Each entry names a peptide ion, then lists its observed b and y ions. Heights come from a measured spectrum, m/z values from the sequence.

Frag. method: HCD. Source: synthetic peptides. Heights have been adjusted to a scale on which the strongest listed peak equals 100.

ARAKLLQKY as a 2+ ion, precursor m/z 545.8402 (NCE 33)
'182.081' '4.7' [y1]
'228.146' '3.6' [b2]
'299.183' '2.1' [b3]
'310.176' '39.1' [y2]
'327.227' '7.1' [b6++]
'391.256' '4.9' [b7++]
'427.278' '9.5' [b4]
'438.235' '3.9' [y3]
'455.303' '100.0' [b8++]
'540.362' '19.7' [b5]
'551.319' '2.8' [y4]
'653.446' '47.3' [b6]
'664.403' '2.5' [y5]
'781.504' '88.5' [b7]

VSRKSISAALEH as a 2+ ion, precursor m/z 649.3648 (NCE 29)
'156.077' '100.0' [y1]
'187.108' '0.5' [b2]
'285.119' '24.9' [y2]
'343.209' '3.5' [b3]
'398.203' '7.9' [y3]
'415.248' '1.2' [b8++]
'450.767' '4.7' [b9++]
'469.241' '4.8' [y4]
'471.304' '1.9' [b4]
'507.309' '5.7' [b10++]
'540.278' '1.8' [y5]
'556.315' '1.0' [y10++]
'558.336' '2.4' [b5]
'571.830' '12.4' [b11++]
'599.831' '1.6' [y11++]
'627.310' '4.6' [y6]
'671.420' '4.5' [b6]
'740.394' '1.2' [y7]
'758.452' '2.6' [b7]
'827.426' '0.7' [y8]
'829.489' '4.7' [b8]
'900.526' '11.5' [b9]
'955.521' '2.0' [y9]
'1013.610' '23.1' [b10]
'1142.653' '65.1' [b11]

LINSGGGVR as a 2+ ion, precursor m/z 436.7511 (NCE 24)
'175.119' '1.1' [y1]
'227.175' '20.5' [b2]
'266.646' '0.3' [y6++]
'274.187' '0.2' [y2]
'323.667' '2.1' [y7++]
'331.209' '0.6' [y3]
'341.218' '3.8' [b3]
'380.209' '2.3' [y8++]
'388.230' '2.7' [y4]
'428.250' '2.2' [b4]
'445.252' '10.6' [y5]
'485.272' '0.1' [b5]
'532.284' '16.0' [y6]
'646.327' '100.0' [y7]
'759.411' '6.0' [y8]

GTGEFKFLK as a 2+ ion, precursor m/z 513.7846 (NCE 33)
'147.113' '100.0' [y1]
'159.076' '83.0' [b2]
'216.098' '3.6' [b3]
'260.197' '35.4' [y2]
'341.718' '15.0' [y5++]
'345.140' '11.3' [b4]
'406.239' '5.7' [y6++]
'407.265' '57.9' [y3]
'434.750' '74.5' [y7++]
'485.274' '54.9' [y8++]
'492.209' '6.8' [b5]
'535.360' '34.5' [y4]
'620.304' '5.4' [b6]
'682.429' '65.8' [y5]
'767.372' '22.4' [b7]
'811.471' '18.7' [y6]
'868.493' '97.4' [y7]
'880.456' '10.5' [b8]
'969.540' '1.3' [y8]

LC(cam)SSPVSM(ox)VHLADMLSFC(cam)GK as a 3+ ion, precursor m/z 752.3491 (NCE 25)
'147.113' '2.9' [y1]
'204.134' '1.0' [y2]
'274.122' '31.8' [b2]
'361.154' '4.1' [b3]
'364.165' '0.9' [y3]
'448.186' '3.4' [b4]
'511.233' '1.0' [y4]
'598.265' '4.2' [y5]
'639.802' '1.3' [y11++]
'806.370' '5.5' [y14++]
'855.904' '1.3' [y15++]
'904.431' '53.0' [y16++]
'947.947' '17.9' [y17++]
'957.417' '1.5' [y8]
'991.463' '100.0' [y18++]
'1028.454' '3.2' [y9]
'1071.478' '7.6' [y19++]
'1141.538' '1.7' [y10]
'1278.597' '2.8' [y11]

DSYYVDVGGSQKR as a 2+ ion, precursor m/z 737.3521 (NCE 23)
'175.119' '16.5' [y1]
'303.214' '3.6' [y2]
'366.130' '48.7' [b3]
'366.212' '4.1' [y7++]
'473.259' '16.3' [y9++]
'518.305' '4.2' [y4]
'529.193' '52.5' [b4]
'554.791' '42.7' [y10++]
'575.326' '18.4' [y5]
'628.261' '25.4' [b5]
'632.347' '86.6' [y6]
'636.323' '36.1' [y11++]
'679.839' '47.6' [y12++]
'731.416' '58.3' [y7]
'743.288' '31.8' [b6]
'842.357' '15.8' [b7]
'846.443' '100.0' [y8]
'945.511' '50.3' [y9]
'1108.575' '21.0' [y10]

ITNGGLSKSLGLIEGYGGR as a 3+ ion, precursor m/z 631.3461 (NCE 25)
'175.119' '20.5' [y1]
'215.139' '28.4' [b2]
'289.162' '8.6' [y3]
'376.190' '19.2' [y7++]
'452.225' '5.9' [y4]
'509.247' '46.7' [y5]
'514.790' '7.8' [b11++]
'556.309' '9.7' [b6]
'571.332' '20.4' [b12++]
'625.349' '31.6' [y12++]
'627.874' '5.9' [b13++]
'638.289' '76.5' [y6]
'668.865' '11.4' [y13++]
'692.396' '4.9' [b14++]
'725.407' '8.2' [y14++]
'751.373' '31.1' [y7]
'753.917' '9.7' [y15++]
'782.428' '25.9' [y16++]
'839.450' '100.0' [y17++]
'864.457' '7.2' [y8]
'889.973' '51.8' [y18++]
'921.479' '14.8' [y9]
'1028.573' '9.6' [b11]
'1034.563' '4.7' [y10]
'1121.595' '7.9' [y11]
'1141.658' '17.6' [b12]

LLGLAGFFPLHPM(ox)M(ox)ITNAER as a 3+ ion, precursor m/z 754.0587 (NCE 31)
'175.119' '14.6' [y1]
'227.175' '52.7' [b2]
'245.124' '2.5' [y4++]
'284.197' '100.0' [b3]
'397.281' '6.5' [b4]
'468.318' '2.6' [b5]
'489.242' '3.1' [y4]
'547.752' '6.6' [y9++]
'590.289' '6.0' [y5]
'616.282' '11.5' [y10++]
'721.350' '57.4' [y12++]
'794.884' '30.9' [y13++]
'850.409' '2.4' [y7]
'868.418' '30.6' [y14++]
'896.929' '68.0' [y15++]
'932.448' '72.9' [y16++]
'988.990' '5.9' [y17++]
'1017.500' '34.6' [y18++]
'1074.042' '2.2' [y19++]
'1094.497' '37.7' [y9]
'1231.556' '8.1' [y10]
'1441.693' '7.6' [y12]